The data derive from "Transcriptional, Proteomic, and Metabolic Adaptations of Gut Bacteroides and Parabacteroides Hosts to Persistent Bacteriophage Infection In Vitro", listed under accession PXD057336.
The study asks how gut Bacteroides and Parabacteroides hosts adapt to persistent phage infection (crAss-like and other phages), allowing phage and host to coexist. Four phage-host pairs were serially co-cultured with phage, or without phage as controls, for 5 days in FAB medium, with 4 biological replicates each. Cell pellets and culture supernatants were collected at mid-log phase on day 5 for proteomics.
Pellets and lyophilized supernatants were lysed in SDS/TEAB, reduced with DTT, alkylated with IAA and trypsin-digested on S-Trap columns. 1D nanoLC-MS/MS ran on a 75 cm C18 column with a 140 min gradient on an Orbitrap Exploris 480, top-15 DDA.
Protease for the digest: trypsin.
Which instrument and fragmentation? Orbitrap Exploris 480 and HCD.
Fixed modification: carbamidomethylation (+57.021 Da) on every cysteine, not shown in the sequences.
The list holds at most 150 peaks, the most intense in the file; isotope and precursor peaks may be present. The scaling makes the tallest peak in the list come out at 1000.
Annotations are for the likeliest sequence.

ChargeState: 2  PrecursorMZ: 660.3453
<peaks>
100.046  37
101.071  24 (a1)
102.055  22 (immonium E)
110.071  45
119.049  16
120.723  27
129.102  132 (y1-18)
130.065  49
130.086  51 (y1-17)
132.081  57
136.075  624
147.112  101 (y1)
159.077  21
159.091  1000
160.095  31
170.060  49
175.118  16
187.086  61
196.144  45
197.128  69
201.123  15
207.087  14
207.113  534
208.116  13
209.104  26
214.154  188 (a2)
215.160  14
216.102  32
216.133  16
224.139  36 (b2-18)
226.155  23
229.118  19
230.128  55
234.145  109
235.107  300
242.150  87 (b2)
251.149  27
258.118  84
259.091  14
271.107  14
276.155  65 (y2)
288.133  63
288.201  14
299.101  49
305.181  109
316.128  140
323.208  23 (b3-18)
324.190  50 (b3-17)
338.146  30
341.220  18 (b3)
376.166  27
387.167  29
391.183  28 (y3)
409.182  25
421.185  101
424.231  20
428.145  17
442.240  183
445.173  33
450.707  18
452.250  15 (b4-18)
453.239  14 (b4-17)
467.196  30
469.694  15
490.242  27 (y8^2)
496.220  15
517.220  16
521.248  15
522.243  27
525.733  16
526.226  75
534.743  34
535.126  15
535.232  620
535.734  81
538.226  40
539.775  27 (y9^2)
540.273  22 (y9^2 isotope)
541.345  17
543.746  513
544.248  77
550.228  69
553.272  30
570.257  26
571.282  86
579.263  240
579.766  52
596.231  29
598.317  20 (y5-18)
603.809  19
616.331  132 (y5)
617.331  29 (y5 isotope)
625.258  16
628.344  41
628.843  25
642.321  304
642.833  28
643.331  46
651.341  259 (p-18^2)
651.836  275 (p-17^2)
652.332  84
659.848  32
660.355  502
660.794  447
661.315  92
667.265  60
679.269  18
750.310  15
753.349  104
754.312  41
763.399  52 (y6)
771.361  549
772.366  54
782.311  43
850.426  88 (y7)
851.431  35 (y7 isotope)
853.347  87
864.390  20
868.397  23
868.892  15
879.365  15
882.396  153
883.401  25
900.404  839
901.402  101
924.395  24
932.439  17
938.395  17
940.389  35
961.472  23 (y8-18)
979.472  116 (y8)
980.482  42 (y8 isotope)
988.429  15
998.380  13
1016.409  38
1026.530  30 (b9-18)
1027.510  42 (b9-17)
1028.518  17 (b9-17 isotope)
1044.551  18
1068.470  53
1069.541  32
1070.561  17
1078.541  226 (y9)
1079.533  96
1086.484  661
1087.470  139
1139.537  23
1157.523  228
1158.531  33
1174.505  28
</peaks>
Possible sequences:
1. QIVESFPKDEK (99%)
Modified residues: none; Theoretical neutral mass: 1318.6769 Da; Precursor mass error: -0.6 ppm; Cleavages seen: 8 of 10; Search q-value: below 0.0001; Measured neutral mass: 1318.676 Da
Probably mixed in: YAWEEAEHASK, charge 2, m/z 660.79; its peaks: y2 234.145, b2 235.107, y3 305.181, b3 421.185, y4 442.240, b4 550.228, y5 571.282, y6 642.321, b5 679.269, b6 750.310, y7 771.361, y8 900.404, b8 1016.409, y9 1086.484, y10 1157.523